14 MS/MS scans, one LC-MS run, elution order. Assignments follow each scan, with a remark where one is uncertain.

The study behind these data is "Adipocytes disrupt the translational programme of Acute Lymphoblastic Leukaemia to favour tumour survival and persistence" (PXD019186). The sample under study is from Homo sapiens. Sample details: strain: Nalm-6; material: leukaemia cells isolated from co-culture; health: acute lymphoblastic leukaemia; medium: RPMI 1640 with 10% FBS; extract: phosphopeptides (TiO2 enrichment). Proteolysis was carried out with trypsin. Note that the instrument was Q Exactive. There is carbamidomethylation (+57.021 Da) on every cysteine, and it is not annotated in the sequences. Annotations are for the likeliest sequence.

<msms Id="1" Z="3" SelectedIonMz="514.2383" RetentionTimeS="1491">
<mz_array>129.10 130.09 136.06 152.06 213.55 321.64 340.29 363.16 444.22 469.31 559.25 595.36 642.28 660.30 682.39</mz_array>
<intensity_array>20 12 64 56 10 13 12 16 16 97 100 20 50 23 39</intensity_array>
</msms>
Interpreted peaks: y1-H2O 129.10 | y1-NH3 130.09 | b4 444.22 | y4 469.31 | b5 559.25 | y6-H3PO4 595.36 | b6-H2O 642.28 | b6 660.30 | y7-H3PO4 682.39
Call: RASEDTTSGS(ph)PPKK
P(correct): 0.85
Mods: phosphorylation on S10
Monoisotopic mass: 1539.6930 Da
Precursor mass error: +0.0 ppm
Measured neutral mass: 1539.693 Da
Residues whose order the peaks leave open: R1-E4, T7-S10, P11-K14

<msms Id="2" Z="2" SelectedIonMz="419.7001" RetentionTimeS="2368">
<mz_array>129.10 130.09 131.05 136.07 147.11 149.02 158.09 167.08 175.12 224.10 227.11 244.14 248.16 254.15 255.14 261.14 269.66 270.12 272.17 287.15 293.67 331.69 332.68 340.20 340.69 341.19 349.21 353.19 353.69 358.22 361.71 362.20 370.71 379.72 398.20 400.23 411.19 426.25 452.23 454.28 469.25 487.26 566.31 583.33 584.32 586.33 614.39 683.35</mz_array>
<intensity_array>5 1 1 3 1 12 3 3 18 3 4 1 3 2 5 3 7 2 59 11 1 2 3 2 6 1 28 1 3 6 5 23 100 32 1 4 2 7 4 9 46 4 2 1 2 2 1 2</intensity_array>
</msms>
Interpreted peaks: y1-NH3 158.09 | y1 175.12 | b2-NH3 227.11 | b2 244.14 | y2-NH3 255.14 | y2 272.17 | y3-H3PO4 341.19 | precursor-H3PO4^2 370.71 | b4 400.23 | precursor-NH3^2 411.19 | b5-H3PO4 469.25 | b6-H3PO4 566.31
Call: SRVGS(ph)PR
P(correct): 0.95
Mods: phosphorylation on S5
Monoisotopic mass: 837.3858 Da
Precursor mass error: -0.2 ppm
Measured neutral mass: 837.386 Da
Residues whose order the peaks leave open: S1-R2, V3-G4

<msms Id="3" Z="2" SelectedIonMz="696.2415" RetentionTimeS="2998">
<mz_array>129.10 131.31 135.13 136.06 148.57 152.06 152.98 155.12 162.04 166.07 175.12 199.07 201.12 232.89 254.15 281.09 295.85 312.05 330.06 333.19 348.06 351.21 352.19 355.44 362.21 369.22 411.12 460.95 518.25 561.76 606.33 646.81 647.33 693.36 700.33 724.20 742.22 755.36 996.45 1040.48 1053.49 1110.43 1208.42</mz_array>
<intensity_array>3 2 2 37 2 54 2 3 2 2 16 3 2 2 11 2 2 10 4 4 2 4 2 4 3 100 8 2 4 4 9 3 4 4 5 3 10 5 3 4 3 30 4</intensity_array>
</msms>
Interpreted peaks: y1 175.12 | b2 281.09 | y3-H2O 351.21 | y3-NH3 352.19 | y3 369.22 | y6 700.33
Call: IS(ph)DS(ph)ESEDPPR
P(correct): 0.80
Measured neutral mass: 1390.468 Da

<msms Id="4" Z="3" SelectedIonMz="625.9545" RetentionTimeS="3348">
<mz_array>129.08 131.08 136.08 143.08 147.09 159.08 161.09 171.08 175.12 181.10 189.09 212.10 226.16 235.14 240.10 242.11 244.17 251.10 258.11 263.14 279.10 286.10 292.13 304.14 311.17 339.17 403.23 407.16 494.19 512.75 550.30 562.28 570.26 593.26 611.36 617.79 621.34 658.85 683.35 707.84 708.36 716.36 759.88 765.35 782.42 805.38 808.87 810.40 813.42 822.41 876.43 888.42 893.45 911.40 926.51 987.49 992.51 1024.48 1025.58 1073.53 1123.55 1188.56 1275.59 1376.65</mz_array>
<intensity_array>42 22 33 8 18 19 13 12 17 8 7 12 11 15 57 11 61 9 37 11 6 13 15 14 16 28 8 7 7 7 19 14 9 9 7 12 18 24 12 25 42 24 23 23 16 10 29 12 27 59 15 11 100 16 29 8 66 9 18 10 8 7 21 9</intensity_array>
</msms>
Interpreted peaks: a2 131.08 | Y immonium 136.08 | b2 159.08 | y2-H2O 226.16 | b3-H2O 242.11 | y2 244.17 | int DYQ 407.16 | int SDYQ 494.19 | y8^2 512.75 | y9^2 562.28 | y5-H3PO4 611.36 | y10-NH3^2 617.79 | y11-H3PO4^2 658.85 | y11^2 707.84 | y12-H3PO4^2 716.36 | y13-H3PO4^2 759.88 | y12^2 765.35 | y13^2 808.87 | y14-H3PO4^2 810.40 | y7-H3PO4 813.42 | y7 911.40 | y8-H3PO4 926.51 | y8 1024.48 | y9-H3PO4 1025.58 | y9 1123.55
Call: ASTSDYQVISDRQT(ph)PK
P(correct): 0.98
Mods: phosphorylation on T14
Monoisotopic mass: 1874.8411 Da
Precursor mass error: +0.3 ppm
Measured neutral mass: 1874.842 Da
Residues whose order the peaks leave open: A1-S2, Y6-Q7, S10-T14, P15-K16

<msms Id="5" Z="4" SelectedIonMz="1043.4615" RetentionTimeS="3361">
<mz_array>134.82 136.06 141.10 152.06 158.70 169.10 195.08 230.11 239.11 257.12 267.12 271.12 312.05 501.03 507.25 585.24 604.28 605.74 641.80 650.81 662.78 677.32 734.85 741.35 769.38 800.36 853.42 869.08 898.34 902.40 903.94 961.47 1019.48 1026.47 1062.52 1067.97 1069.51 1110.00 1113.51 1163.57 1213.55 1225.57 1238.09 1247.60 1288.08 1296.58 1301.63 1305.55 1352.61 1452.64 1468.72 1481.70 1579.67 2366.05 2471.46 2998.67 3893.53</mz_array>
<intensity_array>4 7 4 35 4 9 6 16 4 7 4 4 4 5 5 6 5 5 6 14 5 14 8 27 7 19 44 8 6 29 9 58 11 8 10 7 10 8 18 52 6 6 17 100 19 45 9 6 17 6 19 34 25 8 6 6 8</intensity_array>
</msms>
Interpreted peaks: int PA-CO 141.10 | int PA 169.10 | b2 230.11 | int HT 239.11 | int QQ 257.12 | y5 507.25 | b10^2 605.74 | y12-H2O^2 641.80 | y12^2 650.81 | b12-H3PO4^2 677.32 | y14^2 734.85 | b13-H3PO4^2 741.35 | y15-H3PO4^2 769.38 | b7-H3PO4 800.36 | y17-H3PO4^2 853.42 | b7 898.34 | y17^2 902.40 | y18-H3PO4^2 903.94 | y9 961.47 | y10 1062.52 | y20^2 1067.97 | y21-H3PO4^2 1069.51 | y21-NH3^2 1110.00 | y11 1163.57 | b11-H3PO4 1225.57 | y25-H3PO4^2 1247.60 | y25-NH3^2 1288.08 | y25^2 1296.58 | b11-H2O 1305.55 | y14 1468.72 | b13-H3PO4 1481.70 | b13 1579.67
Call: TQS(ph)EESRPQSLQQPATSTTETPAS(ph)PAHTTPQTQSTSGR
P(correct): 0.50
Other possibilities: TQSEES(ph)RPQSLQQPATSTTETPAS(ph)PAHTTPQTQSTSGR (0.35); TQSEESRPQS(ph)LQQPATSTTETPAS(ph)PAHTTPQTQSTSGR (0.05)
Measured neutral mass: 4169.817 Da

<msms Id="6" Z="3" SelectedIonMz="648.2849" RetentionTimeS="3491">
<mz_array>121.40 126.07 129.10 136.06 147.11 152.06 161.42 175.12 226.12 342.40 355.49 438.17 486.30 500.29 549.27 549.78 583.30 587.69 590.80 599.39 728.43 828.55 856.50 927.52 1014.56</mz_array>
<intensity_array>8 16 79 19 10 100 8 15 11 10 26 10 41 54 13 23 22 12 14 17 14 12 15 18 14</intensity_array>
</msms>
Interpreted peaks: y1 175.12 | b2-NH3 226.12 | y4 486.30 | y5 599.39 | y6 728.43 | y7 856.50 | y8 927.52 | y9 1014.56
Call: KNS(ph)TGS(ph)GHSAQELPTIR
P(correct): 0.40
Other possibilities: KNS(ph)T(ph)GSGHSAQELPTIR (0.20); KNST(ph)GS(ph)GHSAQELPTIR (0.20)
Measured neutral mass: 1941.833 Da

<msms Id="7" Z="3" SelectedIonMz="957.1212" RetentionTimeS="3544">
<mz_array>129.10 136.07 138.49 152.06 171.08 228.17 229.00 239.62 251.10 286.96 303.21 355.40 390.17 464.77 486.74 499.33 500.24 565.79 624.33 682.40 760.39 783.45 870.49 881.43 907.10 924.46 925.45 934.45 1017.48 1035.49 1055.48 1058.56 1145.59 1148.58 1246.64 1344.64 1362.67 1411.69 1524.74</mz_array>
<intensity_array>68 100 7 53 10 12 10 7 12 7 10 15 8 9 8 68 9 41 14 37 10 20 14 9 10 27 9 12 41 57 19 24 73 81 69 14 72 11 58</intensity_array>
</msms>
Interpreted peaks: y1-H2O 129.10 | b2 228.17 | y2 303.21 | y4 499.33 | b12-H2O^2 565.79 | b13^2 624.33 | y7-H3PO4 682.40 | b8 760.39 | y8-H3PO4 783.45 | y9-H3PO4 870.49 | y8 881.43 | precursor-H3PO4^3 924.46 | b10 934.45 | b11-H2O 1017.48 | b11 1035.49 | y10 1055.48 | y11-H3PO4 1058.56 | y12-H3PO4 1145.59 | b12 1148.58 | y13-H3PO4 1246.64 | y13 1344.64 | b14 1362.67 | y15-H3PO4 1524.74
Call: KVTGTEGSSSTLVDYTSTSSTGGS(ph)PVRK
P(correct): 0.99
Mods: phosphorylation on S24
Monoisotopic mass: 2868.3390 Da
Precursor mass error: +1.0 ppm
Measured neutral mass: 2868.342 Da
Residues whose order the peaks leave open: K1-V2, T3-S8, T16-T18, T21-S24, P25-V26, R27-K28

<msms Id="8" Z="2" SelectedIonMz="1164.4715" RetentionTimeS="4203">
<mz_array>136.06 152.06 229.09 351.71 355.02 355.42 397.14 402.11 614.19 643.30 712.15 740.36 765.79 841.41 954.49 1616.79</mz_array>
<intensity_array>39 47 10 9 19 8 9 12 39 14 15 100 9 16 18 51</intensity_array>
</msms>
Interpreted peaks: b4-H3PO4 402.11 | b6-H3PO4 614.19 | y5 643.30 | b6 712.15 | y6 740.36 | y7 841.41 | y8 954.49 | y14 1616.79
Call: GCDS(ph)PDPDTSYVLTPHTEEK
P(correct): 0.90
Mods: phosphorylation on S4
Monoisotopic mass: 2326.9301 Da
Precursor mass error: -0.7 ppm
Measured neutral mass: 2326.928 Da
Residues whose order the peaks leave open: G1-D6, P7-V12, H16-K20

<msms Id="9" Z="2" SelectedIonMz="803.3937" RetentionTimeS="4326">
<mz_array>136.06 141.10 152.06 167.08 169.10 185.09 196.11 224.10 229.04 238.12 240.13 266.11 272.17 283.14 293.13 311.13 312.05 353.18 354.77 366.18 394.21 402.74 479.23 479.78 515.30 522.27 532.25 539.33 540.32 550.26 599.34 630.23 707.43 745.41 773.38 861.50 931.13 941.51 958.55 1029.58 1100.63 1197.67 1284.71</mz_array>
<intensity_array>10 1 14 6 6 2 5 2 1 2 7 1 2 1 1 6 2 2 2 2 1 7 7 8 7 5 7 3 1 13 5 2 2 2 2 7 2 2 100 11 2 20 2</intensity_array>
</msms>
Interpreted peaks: int PA-CO 141.10 | int PS-H2O 167.08 | int PA 169.10 | int PS 185.09 | b3-H3PO4 224.10 | int PAA 240.13 | y2 272.17 | b4-H3PO4 311.13 | int PSPA 353.18 | int PAAPG 394.21 | y8^2 402.74 | b6-H3PO4 479.23 | y10^2 479.78 | y11^2 515.30 | y5 539.33 | b7-H3PO4 550.26 | y13^2 599.34 | b7-H2O 630.23 | y7 707.43 | y9 861.50 | y10 958.55 | y11 1029.58 | y12 1100.63 | y13 1197.67 | y14 1284.71
Call: GS(ph)PSPAAPGPPAGPLPR
P(correct): 0.90
Other possibilities: GSPS(ph)PAAPGPPAGPLPR (0.10)
Mods: phosphorylation on S2
Monoisotopic mass: 1604.7712 Da
Precursor mass error: +1.0 ppm
Measured neutral mass: 1604.773 Da
Residues whose order the peaks leave open: G1-P3, P11-A12, G13-L15, P16-R17

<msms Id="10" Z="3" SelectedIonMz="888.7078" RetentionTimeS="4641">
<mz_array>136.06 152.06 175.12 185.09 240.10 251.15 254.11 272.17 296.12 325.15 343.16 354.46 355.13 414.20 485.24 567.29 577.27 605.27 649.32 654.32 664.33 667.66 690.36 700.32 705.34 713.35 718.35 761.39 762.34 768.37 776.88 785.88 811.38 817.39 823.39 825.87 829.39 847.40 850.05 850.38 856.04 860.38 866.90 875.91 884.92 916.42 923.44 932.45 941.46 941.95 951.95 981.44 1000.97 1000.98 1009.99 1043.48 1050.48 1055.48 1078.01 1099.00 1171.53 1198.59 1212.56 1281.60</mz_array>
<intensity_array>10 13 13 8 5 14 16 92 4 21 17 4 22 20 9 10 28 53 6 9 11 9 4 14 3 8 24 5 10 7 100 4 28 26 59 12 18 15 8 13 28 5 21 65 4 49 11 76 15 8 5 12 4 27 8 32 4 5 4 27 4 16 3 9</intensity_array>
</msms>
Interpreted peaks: y1 175.12 | int SP 185.09 | b2 240.10 | int LH 251.15 | y2 272.17 | b3 355.13 | y5-H3PO4 567.29 | a5 577.27 | b5 605.27 | b11-H3PO4^2 649.32 | y6-H3PO4 654.32 | y11-H3PO4^2 664.33 | a6 690.36 | b12-H3PO4^2 713.35 | b6 718.35 | b12^2 762.34 | y13-H3PO4^2 776.88 | y7-H3PO4 817.39 | y13^2 825.87 | b7-H2O 829.39 | b7 847.40 | precursor-H3PO4^3 856.04 | y14-H3PO4^2 860.38 | b8-H3PO4 916.42 | y16-H3PO4^2 981.44 | y9-H3PO4 1043.48 | y10-H3PO4 1171.53
Call: (pyro)-QQDLHLES(ph)PQRQPEYSPES(ph)PR
P(correct): 0.70
Other possibilities: (pyro)-QQDLHLES(ph)PQRQPEYS(ph)PESPR (0.25)
Measured neutral mass: 2663.102 Da

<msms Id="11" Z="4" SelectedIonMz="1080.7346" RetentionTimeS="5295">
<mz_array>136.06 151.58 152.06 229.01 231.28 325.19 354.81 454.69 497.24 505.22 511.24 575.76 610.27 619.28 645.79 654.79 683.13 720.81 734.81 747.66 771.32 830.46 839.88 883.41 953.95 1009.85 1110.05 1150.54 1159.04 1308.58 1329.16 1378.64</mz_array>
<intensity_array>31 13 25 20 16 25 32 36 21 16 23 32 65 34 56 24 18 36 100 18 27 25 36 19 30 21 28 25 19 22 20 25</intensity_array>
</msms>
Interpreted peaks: int PLN 325.19 | b8^2 454.69 | b9^2 511.24 | b10^2 575.76 | b11-H2O^2 610.27 | b11^2 619.28 | b12-H2O^2 645.79 | b12^2 654.79 | b13^2 734.81 | b7 771.32 | b15^2 839.88 | y20-H3PO4^2 1159.04 | b12 1308.58
Call: DREGPTDHLESACPLNLPLQNNHT(ph)AADM(ox)YLSPVRS(ph)PK
P(correct): 0.35
Other possibilities: DREGPTDHLESACPLNLPLQNNHTAADM(ox)YLS(ph)PVRS(ph)PK (0.25); DREGPTDHLESACPLNLPLQNNHT(ph)AADM(ox)YLS(ph)PVRSPK (0.15)
Measured neutral mass: 4318.909 Da

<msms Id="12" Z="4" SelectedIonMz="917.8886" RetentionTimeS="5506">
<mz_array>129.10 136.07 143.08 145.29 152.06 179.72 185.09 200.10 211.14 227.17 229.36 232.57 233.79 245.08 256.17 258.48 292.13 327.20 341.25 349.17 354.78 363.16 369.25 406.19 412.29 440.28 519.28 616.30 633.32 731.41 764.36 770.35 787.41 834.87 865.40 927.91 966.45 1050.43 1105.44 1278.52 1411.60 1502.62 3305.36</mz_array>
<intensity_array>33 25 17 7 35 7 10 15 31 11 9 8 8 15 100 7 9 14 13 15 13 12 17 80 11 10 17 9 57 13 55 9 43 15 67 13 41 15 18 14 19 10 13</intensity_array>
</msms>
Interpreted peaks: y1-H2O 129.10 | b2 143.08 | int AQ 200.10 | int LL 227.17 | int DE 245.08 | b3 256.17 | int QY 292.13 | a4 341.25 | y3 349.17 | int AQY 363.16 | b4 369.25 | y4 406.19 | a5 412.29 | b5 440.28 | y5 519.28 | y6-NH3 616.30 | y6 633.32 | b7 731.41 | y7 764.36 | y15^2 770.35 | y16^2 834.87 | y8 865.40 | y18^2 927.91 | y9 966.45 | y21-H2O^2 1105.44 | y14 1411.60
Call: AALLAQYADVT(ph)DEEDEADEKDDSGATTMNIGSDK
P(correct): 0.90
Mods: phosphorylation on T11
Monoisotopic mass: 3667.5244 Da
Precursor mass error: +0.2 ppm
Measured neutral mass: 3667.525 Da
Residues whose order the peaks leave open: Q6-Y7, A8-E16, A17-D18, D21-A25, S32-K34

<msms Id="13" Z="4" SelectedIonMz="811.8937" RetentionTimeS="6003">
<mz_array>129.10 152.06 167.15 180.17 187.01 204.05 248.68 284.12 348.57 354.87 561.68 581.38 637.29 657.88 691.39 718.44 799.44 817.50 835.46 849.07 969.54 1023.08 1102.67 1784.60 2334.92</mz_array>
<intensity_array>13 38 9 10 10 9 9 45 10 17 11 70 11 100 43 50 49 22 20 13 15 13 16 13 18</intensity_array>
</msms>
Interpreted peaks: int PAD 284.12 | y5 581.38 | y12^2 657.88 | y6 718.44 | y15^2 799.44 | y7 817.50 | y10 1102.67
Call: S(ph)SSSQTLTQFDSNIAPADPDTAIVHPVPIR
P(correct): 0.10
Other possibilities: SS(ph)SSQTLTQFDSNIAPADPDTAIVHPVPIR (0.10); SSSS(ph)QTLTQFDSNIAPADPDTAIVHPVPIR (0.10); SSS(ph)SQTLTQFDSNIAPADPDTAIVHPVPIR (0.10)
Measured neutral mass: 3243.546 Da

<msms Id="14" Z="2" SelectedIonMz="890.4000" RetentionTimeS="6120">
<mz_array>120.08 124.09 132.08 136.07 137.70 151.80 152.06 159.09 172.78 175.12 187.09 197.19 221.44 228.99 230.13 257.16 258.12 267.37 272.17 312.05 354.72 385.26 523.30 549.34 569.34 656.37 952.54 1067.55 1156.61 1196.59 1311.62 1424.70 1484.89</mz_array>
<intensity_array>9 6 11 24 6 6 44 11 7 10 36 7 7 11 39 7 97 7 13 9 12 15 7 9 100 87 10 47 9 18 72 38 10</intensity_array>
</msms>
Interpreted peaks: W immonium 159.09 | y1 175.12 | a2 230.13 | b2 258.12 | y3 385.26 | y5 569.34 | y6 656.37 | y10-H3PO4 1067.55 | y11-H3PO4 1196.59 | y12-H3PO4 1311.62 | y13-H3PO4 1424.70
Call: AWLDEDS(ph)NLSPSPLR
P(correct): 0.98
Mods: phosphorylation on S7
Monoisotopic mass: 1778.7876 Da
Precursor mass error: -1.2 ppm
Measured neutral mass: 1778.785 Da
Residues whose order the peaks leave open: A1-W2, L3-L9, P11-S12, P13-L14